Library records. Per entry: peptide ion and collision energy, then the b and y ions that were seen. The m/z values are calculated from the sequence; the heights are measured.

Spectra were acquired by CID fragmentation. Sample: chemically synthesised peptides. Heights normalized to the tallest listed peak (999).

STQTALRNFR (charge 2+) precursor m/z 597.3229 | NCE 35
  175.119 277 y_1
  189.087 62 b_2
  317.146 55 b_3
  322.187 270 y_2
  353.211 54 y_5²⁺
  379.711 43 b_7²⁺
  388.730 198 y_6²⁺
  418.193 211 b_4
  436.230 912 y_3
  439.254 320 y_7²⁺
  489.230 158 b_5
  503.283 322 y_8²⁺
  510.267 62 b_9²⁺
  553.807 292 y_9²⁺
  592.331 17 y_4
  602.314 73 b_6
  705.415 163 y_5
  758.416 474 b_7
  776.453 149 y_6
  872.458 401 b_8
  877.500 128 y_7
  1005.559 27 y_8
  1019.527 999 b_9

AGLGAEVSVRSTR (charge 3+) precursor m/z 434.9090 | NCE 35
  129.066 25 b_2
  175.119 17 y_1
  182.103 2 y_3²⁺
  242.150 81 b_3
  260.154 8 y_4²⁺
  276.167 5 y_2
  299.171 43 b_4
  309.688 21 y_5²⁺
  353.204 39 y_6²⁺
  363.199 7 y_3
  370.208 44 b_5
  402.738 93 y_7²⁺
  467.259 174 y_8²⁺
  499.251 16 b_6
  502.778 276 y_9²⁺
  514.280 18 b_11²⁺
  519.300 11 y_4
  531.289 999 y_10²⁺
  564.804 9 b_12²⁺
  587.831 260 y_11²⁺
  598.320 14 b_7
  616.341 121 y_12²⁺
  618.368 9 y_5
  685.352 8 b_8
  705.400 3 y_6
  784.420 1 b_9
  933.511 1 y_8
  1027.553 2 b_11

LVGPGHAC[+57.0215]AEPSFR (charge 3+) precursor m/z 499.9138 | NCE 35
  175.119 1 y_1
  213.160 66 b_2
  253.640 9 y_4²⁺
  270.181 7 b_3
  281.161 1 b_6²⁺
  318.161 1 y_5²⁺
  322.187 1 y_2
  353.680 1 y_6²⁺
  396.695 4 b_8²⁺
  409.219 3 y_3
  424.255 1 b_5
  432.213 5 b_9²⁺
  433.695 9 y_7²⁺
  469.213 6 y_8²⁺
  506.272 29 y_4
  545.261 2 b_11²⁺
  561.314 2 b_6
  566.254 4 y_10²⁺
  588.777 1 b_12²⁺
  614.780 21 y_11²⁺
  632.352 2 b_7
  635.315 6 y_5
  643.291 999 y_12²⁺
  662.311 1 b_13²⁺
  692.825 32 y_13²⁺
  706.352 4 y_6
  792.382 1 b_8
  863.419 1 b_9
  866.383 1 y_7
  937.420 1 y_8
  992.462 3 b_10
  1074.479 1 y_9

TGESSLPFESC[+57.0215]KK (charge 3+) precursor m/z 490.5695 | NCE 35
  138.108 1 y_2²⁺
  147.113 6 y_1
  159.076 110 b_2
  218.123 6 y_3²⁺
  261.639 13 y_4²⁺
  275.208 5 y_2
  288.119 85 b_3
  326.160 7 y_5²⁺
  375.151 32 b_4
  435.238 9 y_3
  448.221 160 y_7²⁺
  462.183 24 b_5
  504.763 73 y_8²⁺
  522.270 23 y_4
  548.279 211 y_9²⁺
  575.267 12 b_6
  591.795 965 y_10²⁺
  651.313 29 y_5
  656.316 999 y_11²⁺
  662.298 16 b_12²⁺
  672.320 10 b_7
  684.827 650 y_12²⁺
  798.381 12 y_6
  819.388 2 b_8
  895.434 54 y_7
  948.431 1 b_9
  1008.518 1 y_8
  1095.550 1 y_9
  1182.582 1 y_10